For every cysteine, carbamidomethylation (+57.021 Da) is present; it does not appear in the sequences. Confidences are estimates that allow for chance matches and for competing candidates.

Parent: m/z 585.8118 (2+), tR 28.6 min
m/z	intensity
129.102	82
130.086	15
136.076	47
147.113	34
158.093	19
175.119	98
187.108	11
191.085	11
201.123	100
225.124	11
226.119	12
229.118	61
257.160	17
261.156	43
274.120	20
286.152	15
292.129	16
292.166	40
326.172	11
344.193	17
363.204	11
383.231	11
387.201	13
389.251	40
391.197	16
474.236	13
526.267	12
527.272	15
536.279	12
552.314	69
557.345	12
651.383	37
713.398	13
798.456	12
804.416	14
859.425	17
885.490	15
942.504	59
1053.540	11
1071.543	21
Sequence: VEGSFVYKGGK
Estimated confidence: very high
Modified residues: none
Calculated mass: 1169.6081 Da
Bond coverage: 9 of 10
Taxon: Homo sapiens
Peaks accounted for:
ion	m/z
y1	147.113
y3	261.156
y4	389.251
y5	552.314
y6	651.383
y7	798.456
y8	885.490
y9	942.504
y10	1071.543
y10++	536.279
b2	229.118
y1-H2O	129.102
y1-NH3	130.086
y2-NH3	187.108
y10-H2O	1053.540
y10-H2O++	527.272
a2	201.123
GSF-H2O internal	274.120
GSF internal	292.129
YK internal	292.166
GSFV internal	391.197
imm(Y)	136.076

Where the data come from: The biological source of the sample is Homo sapiens. The sample: clinical group: histologically normal; time: fetal; material: ovary; extract: basic reversed-phase peptide fractionation; method: basic reversed-phase fractionation, LTQ Orbitrap Elite; fraction: 12. Precursors were fragmented using HCD.